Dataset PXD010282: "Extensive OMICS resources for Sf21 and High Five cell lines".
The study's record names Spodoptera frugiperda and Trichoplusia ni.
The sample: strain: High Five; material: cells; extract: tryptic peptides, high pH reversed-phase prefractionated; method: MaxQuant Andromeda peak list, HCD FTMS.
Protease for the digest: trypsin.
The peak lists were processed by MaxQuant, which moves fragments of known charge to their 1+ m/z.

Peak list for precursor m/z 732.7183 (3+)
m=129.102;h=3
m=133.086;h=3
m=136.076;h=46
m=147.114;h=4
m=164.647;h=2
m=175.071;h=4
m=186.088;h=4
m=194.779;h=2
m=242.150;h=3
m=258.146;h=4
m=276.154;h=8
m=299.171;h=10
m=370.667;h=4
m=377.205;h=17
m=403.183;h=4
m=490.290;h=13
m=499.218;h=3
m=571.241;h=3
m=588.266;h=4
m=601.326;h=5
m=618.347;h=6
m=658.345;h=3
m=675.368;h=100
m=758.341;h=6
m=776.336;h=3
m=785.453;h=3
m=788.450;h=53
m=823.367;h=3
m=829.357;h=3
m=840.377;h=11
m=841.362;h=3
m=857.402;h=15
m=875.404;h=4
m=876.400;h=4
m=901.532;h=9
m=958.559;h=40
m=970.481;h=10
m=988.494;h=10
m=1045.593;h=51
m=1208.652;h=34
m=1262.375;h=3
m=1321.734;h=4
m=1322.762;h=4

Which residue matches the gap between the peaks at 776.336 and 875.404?
The interval measures 99.068 and matches valine (V), residue mass 99.068.

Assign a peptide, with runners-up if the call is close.
SSLDNATSVLYSGLIGQLTEK (99%)

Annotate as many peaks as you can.
675.368 is y6 | 788.450 is y7 | 1045.593 is y10 | 136.076 is imm Y | 958.559 is y9 | 1208.652 is y11 | 377.205 is y3 | 857.402 is b9-H2O | 490.290 is y4 | 970.481 is b10-H2O | 299.171 is int IGQ | 988.494 is b10 | 901.532 is y8 | 276.154 is y2 | 618.347 is y5 | 758.341 is b8-H2O | 601.326 is y5-NH3 | 258.146 is y2-H2O | 588.266 is b6 | 175.071 is b2 | 1321.734 is y12 | 403.183 is b4 | 147.114 is y1 | 186.088 is int NA | 875.404 is b9 | 658.345 is y6-NH3 | 499.218 is b5-H2O | 129.102 is y1-H2O | 776.336 is b8 | 571.241 is b6-NH3 | 242.150 is int QL

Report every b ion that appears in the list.
b2, b4, b6, b8, b9 and b10.